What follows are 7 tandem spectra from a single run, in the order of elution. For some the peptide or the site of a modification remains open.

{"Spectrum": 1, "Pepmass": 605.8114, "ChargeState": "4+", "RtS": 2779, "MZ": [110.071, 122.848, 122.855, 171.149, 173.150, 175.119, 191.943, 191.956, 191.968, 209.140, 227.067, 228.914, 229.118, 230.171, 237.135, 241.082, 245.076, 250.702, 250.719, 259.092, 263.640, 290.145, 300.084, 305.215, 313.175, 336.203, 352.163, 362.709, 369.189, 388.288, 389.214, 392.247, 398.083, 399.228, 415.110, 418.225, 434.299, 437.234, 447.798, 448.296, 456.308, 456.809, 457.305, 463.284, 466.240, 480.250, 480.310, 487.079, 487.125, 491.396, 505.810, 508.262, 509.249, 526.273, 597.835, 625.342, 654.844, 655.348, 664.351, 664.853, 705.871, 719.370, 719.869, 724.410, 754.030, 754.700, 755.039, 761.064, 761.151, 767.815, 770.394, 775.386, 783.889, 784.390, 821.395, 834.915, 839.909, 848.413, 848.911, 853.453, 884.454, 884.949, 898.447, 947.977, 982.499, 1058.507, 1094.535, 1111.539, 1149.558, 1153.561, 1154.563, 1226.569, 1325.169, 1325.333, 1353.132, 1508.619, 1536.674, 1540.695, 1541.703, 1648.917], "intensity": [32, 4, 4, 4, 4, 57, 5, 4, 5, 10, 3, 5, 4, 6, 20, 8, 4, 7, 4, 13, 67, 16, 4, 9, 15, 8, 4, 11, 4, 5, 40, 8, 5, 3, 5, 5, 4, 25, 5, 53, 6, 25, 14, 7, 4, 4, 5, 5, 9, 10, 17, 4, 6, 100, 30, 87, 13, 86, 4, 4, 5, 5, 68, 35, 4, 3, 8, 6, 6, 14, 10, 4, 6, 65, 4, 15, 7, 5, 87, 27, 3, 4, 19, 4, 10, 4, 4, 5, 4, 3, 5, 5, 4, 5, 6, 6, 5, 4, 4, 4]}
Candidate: (tmtpro)-SAK(tmtpro)DS(-h2o)DDEEEVVHVDR
How sure: 0.80
Other contenders: (tmtpro)-SAK(tmtpro)DSD(-h2o)DEEEVVHVDR 0.05
Localization is not certain.
Assignments under the best match:
| m/z | ion |
|---|---|
| 175.119 | y1+ +R |
| 290.145 | y2+ +D |
| 389.214 | y3+ +V |
| 526.273 | y4+ +H |
| 263.640 | y4++ |
| 625.342 | y5+ +V |
| 313.175 | y5++ |
| 724.410 | y6+ +V |
| 362.709 | y6++ |
| 853.453 | y7+ +E |
| 982.499 | y8+ +E |
| 1111.539 | y9+ +E |
| 1226.569 | y10+ +D |
| 392.247 | b1+ +(tmtpro)-S |
| 463.284 | b2+ +A |
| 448.296 | b3++ +K(tmtpro) |
| 505.810 | b4++ +D |
| 597.835 | b6++ +S(-h2o)D |
| 655.348 | b7++ +D |
| 719.869 | b8++ +E |
| 784.390 | b9++ +E |
| 848.911 | b10++ +E |
| 898.447 | b11++ +V |
| 947.977 | b12++ +V |
| 508.262 | y4-H2O+ |
| 509.249 | y4-NH3+ |
| 418.225 | y7-H2O++ |
| 1508.619 | y13-NH3+ |
| 775.386 | b9-H2O++ |
| 839.909 | b10-H2O++ |
| 209.140 | internal VH-CO |
| 227.067 | internal DE-H2O |
| 229.118 | internal EV |
| 237.135 | internal VH |
| 241.082 | internal EE-H2O |
| 245.076 | internal DE |
| 259.092 | internal EE |
| 300.084 | internal DS(-h2o)D |
| 336.203 | internal VVH |
| 352.163 | internal HVD |
| 415.110 | internal DS(-h2o)DD |
| 110.071 | immonium H |
| 305.215 | whole tag |

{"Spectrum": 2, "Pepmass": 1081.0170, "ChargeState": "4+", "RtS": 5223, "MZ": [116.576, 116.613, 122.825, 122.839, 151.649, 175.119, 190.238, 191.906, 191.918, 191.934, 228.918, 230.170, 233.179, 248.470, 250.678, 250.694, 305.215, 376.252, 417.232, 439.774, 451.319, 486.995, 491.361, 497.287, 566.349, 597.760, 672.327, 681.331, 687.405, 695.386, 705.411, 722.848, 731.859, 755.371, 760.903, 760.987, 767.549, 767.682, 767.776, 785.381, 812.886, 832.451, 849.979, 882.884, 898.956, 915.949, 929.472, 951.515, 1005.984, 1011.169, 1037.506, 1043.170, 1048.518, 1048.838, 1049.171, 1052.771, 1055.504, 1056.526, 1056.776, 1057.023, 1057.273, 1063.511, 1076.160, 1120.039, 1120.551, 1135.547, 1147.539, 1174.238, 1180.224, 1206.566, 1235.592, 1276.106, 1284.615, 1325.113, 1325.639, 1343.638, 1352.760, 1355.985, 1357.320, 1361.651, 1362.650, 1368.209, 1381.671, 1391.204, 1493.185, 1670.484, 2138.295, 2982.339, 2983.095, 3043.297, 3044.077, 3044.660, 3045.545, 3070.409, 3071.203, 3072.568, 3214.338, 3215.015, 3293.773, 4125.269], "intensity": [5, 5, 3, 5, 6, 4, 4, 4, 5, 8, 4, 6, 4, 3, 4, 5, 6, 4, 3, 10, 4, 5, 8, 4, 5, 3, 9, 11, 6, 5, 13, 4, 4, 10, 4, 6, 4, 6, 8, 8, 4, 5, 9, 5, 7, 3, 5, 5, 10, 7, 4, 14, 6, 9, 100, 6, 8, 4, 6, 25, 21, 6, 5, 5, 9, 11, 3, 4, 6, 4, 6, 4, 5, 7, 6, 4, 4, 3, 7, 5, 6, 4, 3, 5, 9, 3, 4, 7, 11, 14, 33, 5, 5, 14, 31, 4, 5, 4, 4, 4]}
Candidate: (tmtpro)-ASIEPPEEEEEERPVVNGNGVVIT(ph)PESSEHEDK(tmtpro) with an M+1 precursor
How sure: 0.70
Other contenders: (tmtpro)-AS(ph)IEPPEEEEEERPVVN(deam)GNGVVITPESSEHEDK(tmtpro) 0.10; (tmtpro)-AS(ph)IEPPEEEEEERPVVNGN(deam)GVVITPESSEHEDK(tmtpro) 0.05
Assignments under the best match:
| m/z | ion |
|---|---|
| 451.319 | y1+ +K(tmtpro) |
| 566.349 | y2+ +D |
| 695.386 | y3+ +E |
| 832.451 | y4+ +H |
| 1048.518 | y6+ +SE |
| 1135.547 | y7+ +S |
| 1361.651 | y9+ +PE |
| 681.331 | y9++ |
| 376.252 | b1+ +(tmtpro)-A |
| 705.411 | b4+ +SIE |
| 1120.039 | b17++ |
| 1343.638 | y9-H2O+ |
| 672.327 | y9-H2O++ |
| 722.848 | y10-H3PO4++ |
| 687.405 | b4-H2O+ |
| 305.215 | whole tag |
| 1362.650 | y9+ iso1 |

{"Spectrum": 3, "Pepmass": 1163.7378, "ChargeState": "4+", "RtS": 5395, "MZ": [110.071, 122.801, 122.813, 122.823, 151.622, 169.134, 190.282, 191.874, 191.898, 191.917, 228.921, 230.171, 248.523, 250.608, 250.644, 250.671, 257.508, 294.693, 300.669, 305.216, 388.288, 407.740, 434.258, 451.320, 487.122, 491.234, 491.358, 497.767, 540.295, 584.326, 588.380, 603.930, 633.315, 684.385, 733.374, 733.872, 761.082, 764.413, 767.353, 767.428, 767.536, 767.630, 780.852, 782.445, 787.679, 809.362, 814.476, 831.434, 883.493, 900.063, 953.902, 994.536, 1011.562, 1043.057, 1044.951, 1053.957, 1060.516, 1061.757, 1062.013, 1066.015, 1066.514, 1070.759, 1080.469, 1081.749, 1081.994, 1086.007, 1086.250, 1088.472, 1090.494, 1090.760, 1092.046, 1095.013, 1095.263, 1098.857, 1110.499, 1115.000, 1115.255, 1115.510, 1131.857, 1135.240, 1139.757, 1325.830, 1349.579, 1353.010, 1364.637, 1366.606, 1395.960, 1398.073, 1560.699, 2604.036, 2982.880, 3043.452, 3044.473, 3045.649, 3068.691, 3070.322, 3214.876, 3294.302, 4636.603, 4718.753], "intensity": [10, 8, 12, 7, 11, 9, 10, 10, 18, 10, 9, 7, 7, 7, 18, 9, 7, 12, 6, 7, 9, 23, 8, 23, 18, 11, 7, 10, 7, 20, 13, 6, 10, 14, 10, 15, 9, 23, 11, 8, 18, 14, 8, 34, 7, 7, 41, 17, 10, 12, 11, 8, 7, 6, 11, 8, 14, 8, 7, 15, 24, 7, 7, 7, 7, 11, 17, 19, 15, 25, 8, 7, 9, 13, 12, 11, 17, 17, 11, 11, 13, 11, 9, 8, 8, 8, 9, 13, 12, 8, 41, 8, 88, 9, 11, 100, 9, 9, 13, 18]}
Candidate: (tmtpro)-ETTQPETC(cam)DGHGC(cam)ETVS(ph)PSNS(ph)AT(ph)PVSLGVQS(ph)PEHK(tmtpro)
How sure: 0.40
Other contenders: (tmtpro)-ETTQPETC(cam)DGHGC(cam)ETVS(ph)PS(ph)NSAT(ph)PVSLGVQS(ph)PEHK(tmtpro) 0.30; (tmtpro)-ETTQPETC(cam)DGHGC(cam)ETVS(ph)PS(ph)NS(ph)ATPVSLGVQS(ph)PEHK(tmtpro) 0.10
Localization is not certain.
Assignments under the best match:
| m/z | ion |
|---|---|
| 451.320 | y1+ +K(tmtpro) |
| 588.380 | y2+ +H |
| 294.693 | y2++ |
| 814.476 | y4+ +PE |
| 407.740 | y4++ |
| 633.315 | y8++ |
| 733.374 | y10++ +SL |
| 831.434 | y12++ +PV |
| 434.258 | b1+ +(tmtpro)-E |
| 764.413 | b4+ +TTQ |
| 1366.606 | b9+ |
| 1560.699 | b11+ +GH |
| 780.852 | b11++ |
| 809.362 | b12++ +G |
| 953.902 | b14++ +C(cam)E |
| 1053.957 | b16++ +TV |
| 883.493 | y5-H3PO4+ |
| 1011.562 | y6-H3PO4+ |
| 584.326 | y8-H3PO4++ |
| 684.385 | y10-H3PO4++ |
| 782.445 | y12-H3PO4++ |
| 1349.579 | b9-NH3+ |
| 1044.951 | b16-H2O++ |
| 1088.472 | b17-H3PO4++ |
| 110.071 | immonium H |
| 305.216 | whole tag |
| 733.872 | y10++ iso1 |

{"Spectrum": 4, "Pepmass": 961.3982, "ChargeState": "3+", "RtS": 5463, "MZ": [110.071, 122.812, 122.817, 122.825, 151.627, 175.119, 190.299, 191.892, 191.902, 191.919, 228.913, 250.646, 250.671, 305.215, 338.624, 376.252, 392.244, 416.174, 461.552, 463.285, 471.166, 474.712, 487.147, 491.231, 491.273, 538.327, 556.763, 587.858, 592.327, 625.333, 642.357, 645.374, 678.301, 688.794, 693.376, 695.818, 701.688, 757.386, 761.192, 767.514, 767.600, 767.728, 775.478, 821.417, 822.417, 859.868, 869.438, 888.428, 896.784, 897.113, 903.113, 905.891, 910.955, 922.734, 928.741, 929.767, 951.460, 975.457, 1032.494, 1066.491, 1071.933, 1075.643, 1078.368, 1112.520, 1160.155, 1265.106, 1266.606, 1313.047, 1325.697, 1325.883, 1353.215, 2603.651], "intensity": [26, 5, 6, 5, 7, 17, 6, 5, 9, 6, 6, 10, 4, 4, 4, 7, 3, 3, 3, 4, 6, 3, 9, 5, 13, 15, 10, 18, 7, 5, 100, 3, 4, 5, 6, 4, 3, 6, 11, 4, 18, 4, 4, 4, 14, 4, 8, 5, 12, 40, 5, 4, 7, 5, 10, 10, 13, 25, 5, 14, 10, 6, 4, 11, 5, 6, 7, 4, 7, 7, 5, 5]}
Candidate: (tmtpro)-ASETEEN(deam)GS(ph)DSFMHSMDPQLER
How sure: 0.90
Assignments:
| m/z | ion |
|---|---|
| 175.119 | y1+ +R |
| 642.357 | y5+ |
| 757.386 | y6+ +D |
| 888.428 | y7+ +M |
| 975.457 | y8+ +S |
| 1112.520 | y9+ +H |
| 556.763 | y9++ |
| 695.818 | y11++ +FM |
| 376.252 | b1+ +(tmtpro)-A |
| 463.285 | b2+ +S |
| 592.327 | b3+ +E |
| 693.376 | b4+ +T |
| 822.417 | b5+ +E |
| 951.460 | b6+ +E |
| 1066.491 | b7+ +N(deam) |
| 625.333 | y5-NH3+ |
| 859.868 | y15-H3PO4++ |
| 1071.933 | b17-H3PO4++ |
| 928.741 | precursor-H3PO4+++ |
| 416.174 | internal FMH |
| 471.166 | internal HSMD |
| 110.071 | immonium H |
| 305.215 | whole tag |

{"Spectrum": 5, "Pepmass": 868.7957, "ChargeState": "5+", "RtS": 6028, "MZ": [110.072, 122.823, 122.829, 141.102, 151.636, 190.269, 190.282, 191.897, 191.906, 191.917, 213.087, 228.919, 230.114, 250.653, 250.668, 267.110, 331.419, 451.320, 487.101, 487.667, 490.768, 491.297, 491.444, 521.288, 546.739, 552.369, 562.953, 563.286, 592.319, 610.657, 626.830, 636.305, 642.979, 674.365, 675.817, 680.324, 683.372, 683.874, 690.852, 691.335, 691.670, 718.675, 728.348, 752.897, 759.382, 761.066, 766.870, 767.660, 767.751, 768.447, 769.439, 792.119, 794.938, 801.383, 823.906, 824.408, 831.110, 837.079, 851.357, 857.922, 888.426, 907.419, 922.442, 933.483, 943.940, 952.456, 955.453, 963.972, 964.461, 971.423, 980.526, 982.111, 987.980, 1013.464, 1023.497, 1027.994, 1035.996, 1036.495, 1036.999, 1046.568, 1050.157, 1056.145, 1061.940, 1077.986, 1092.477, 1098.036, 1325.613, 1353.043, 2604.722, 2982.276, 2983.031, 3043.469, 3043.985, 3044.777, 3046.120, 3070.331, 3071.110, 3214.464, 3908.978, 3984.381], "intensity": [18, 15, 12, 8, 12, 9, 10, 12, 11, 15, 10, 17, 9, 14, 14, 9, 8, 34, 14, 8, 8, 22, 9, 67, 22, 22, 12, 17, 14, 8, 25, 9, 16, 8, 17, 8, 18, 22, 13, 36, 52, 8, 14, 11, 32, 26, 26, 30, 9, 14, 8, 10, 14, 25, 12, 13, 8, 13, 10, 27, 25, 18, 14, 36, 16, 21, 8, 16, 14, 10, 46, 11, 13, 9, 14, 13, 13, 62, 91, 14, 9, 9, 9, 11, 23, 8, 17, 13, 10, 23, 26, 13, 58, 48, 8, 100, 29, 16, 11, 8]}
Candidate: (tmtpro)-TDPSLDLHS(ph)LS(ph)S(ph)IETQPAQEEHREDPDSETK(tmtpro)
How sure: 0.75
Other contenders: (tmtpro)-TDPSLDLHS(ph)LS(ph)SIET(ph)QPAQEEHREDPDSETK(tmtpro) 0.20
Localization is not certain.
Assignments under the best match:
| m/z | ion |
|---|---|
| 451.320 | y1+ +K(tmtpro) |
| 552.369 | y2+ +T |
| 768.447 | y4+ +SE |
| 980.526 | y6+ +PD |
| 490.768 | y6++ |
| 690.852 | y9++ +RED |
| 759.382 | y10++ +H |
| 823.906 | y11++ +E |
| 888.426 | y12++ +E |
| 952.456 | y13++ +Q |
| 987.980 | y14++ +A |
| 1036.495 | y15++ +P |
| 691.335 | y15+++ |
| 521.288 | b2+ +(tmtpro)-TD |
| 933.483 | b6+ |
| 1046.568 | b7+ +L |
| 592.319 | b8++ +H |
| 675.817 | b9++ +S(ph) |
| 943.940 | y13-NH3++ |
| 1027.994 | y15-NH3++ |
| 626.830 | b9-H3PO4++ |
| 683.372 | b10-H3PO4++ |
| 766.870 | b11-H3PO4++ |
| 971.423 | b14-H3PO4++ |
| 1061.940 | b15-H2O++ |
| 110.072 | immonium H |
| 683.874 | b10-H3PO4++ iso1 |
| 691.670 | y15+++ iso1 |
| 824.408 | y11++ iso1 |
| 1036.999 | y15++ iso1 |

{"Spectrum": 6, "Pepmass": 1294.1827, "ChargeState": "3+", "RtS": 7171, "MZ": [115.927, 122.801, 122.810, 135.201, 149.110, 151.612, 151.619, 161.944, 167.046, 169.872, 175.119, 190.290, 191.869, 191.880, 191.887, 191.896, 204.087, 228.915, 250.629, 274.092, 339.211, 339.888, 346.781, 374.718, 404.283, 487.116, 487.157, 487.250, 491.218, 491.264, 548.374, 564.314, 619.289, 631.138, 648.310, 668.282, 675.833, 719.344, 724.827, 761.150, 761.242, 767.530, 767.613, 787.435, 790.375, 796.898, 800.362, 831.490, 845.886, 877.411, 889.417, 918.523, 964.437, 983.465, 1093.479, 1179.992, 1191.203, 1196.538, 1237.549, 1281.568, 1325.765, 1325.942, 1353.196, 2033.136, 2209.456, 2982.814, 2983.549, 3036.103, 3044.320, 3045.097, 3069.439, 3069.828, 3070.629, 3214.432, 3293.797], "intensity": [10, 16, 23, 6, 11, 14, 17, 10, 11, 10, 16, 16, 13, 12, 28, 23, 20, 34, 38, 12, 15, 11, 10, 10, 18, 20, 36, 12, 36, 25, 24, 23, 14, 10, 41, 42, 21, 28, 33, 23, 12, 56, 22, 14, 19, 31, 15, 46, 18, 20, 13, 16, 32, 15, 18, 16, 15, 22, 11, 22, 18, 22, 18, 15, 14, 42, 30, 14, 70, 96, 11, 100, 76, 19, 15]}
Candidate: (tmtpro)-RGS(ph)DASDFDLLETQS(ph)AC(cam)S(ph)DTSESSAAGGQGSSR
How sure: 0.50
Other contenders: (tmtpro)-RGS(ph)DASDFDLLET(ph)QSAC(cam)S(ph)DTSESSAAGGQGSSR 0.15; (tmtpro)-RGS(ph)DASDFDLLET(ph)QS(ph)AC(cam)SDTSESSAAGGQGSSR 0.15
Localization is not certain.
Assignments under the best match:
| m/z | ion |
|---|---|
| 175.119 | y1+ +R |
| 648.310 | y7+ |
| 719.344 | y8+ +A |
| 790.375 | y9+ +A |
| 877.411 | y10+ +S |
| 964.437 | y11+ +S |
| 1093.479 | y12+ +E |
| 1281.568 | y14+ +TS |
| 800.362 | b4+ |
| 668.282 | b9++ |
| 724.827 | b10++ +L |
| 845.886 | b12++ +LE |
| 619.289 | b9-H3PO4++ |
| 675.833 | b10-H3PO4++ |
| 796.898 | b12-H3PO4++ |

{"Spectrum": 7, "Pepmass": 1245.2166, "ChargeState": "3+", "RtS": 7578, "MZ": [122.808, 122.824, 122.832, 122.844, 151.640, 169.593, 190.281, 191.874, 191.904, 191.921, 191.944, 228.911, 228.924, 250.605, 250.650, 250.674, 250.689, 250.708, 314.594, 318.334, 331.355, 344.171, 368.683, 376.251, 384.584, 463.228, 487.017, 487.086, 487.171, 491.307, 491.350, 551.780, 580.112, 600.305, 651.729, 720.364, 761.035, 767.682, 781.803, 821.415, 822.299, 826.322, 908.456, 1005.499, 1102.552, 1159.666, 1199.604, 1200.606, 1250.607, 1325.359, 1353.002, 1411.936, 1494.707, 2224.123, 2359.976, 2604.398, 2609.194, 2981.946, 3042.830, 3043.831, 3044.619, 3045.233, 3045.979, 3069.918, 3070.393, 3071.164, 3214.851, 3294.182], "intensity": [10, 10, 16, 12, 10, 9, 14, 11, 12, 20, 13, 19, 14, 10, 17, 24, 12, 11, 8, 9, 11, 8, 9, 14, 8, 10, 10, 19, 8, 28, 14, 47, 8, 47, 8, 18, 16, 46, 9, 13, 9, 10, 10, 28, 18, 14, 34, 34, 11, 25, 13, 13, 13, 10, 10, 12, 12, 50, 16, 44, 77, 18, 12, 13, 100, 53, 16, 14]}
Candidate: (tmtpro)-AIQAGC(cam)S(ph)QEEDSVSLQS(ph)LS(ph)PPPSTGSLSNSR
How sure: 0.25
Other contenders: (tmtpro)-AIQAGC(cam)S(ph)QEEDSVS(ph)LQSLS(ph)PPPSTGSLSNSR 0.20; (tmtpro)-AIQAGC(cam)S(ph)QEEDS(ph)VSLQSLS(ph)PPPSTGSLSNSR 0.20; (tmtpro)-AIQAGC(cam)S(ph)QEEDSVS(ph)LQS(ph)LSPPPSTGSLSNSR 0.05
Localization is not certain.
Assignments under the best match:
| m/z | ion |
|---|---|
| 463.228 | y4+ |
| 720.364 | y7+ +GSL |
| 821.415 | y8+ +T |
| 1005.499 | y10+ +PS |
| 1102.552 | y11+ +P |
| 551.780 | y11++ |
| 1199.604 | y12+ +P |
| 600.305 | y12++ |
| 376.251 | b1+ +(tmtpro)-A |
| 1200.606 | y12+ iso1 |

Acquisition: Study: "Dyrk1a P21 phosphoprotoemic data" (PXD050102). Sample origin: Mus musculus. Whole brains snap-frozen, trypsin-digested, fractionated by solid-phase extraction; phosphopeptides enriched by site-specific antibody immunoaffinity (protein A beads); LC-MS/MS on Orbitrap Fusion. The digestion used trypsin. Data were collected with HCD fragmentation on Orbitrap Fusion.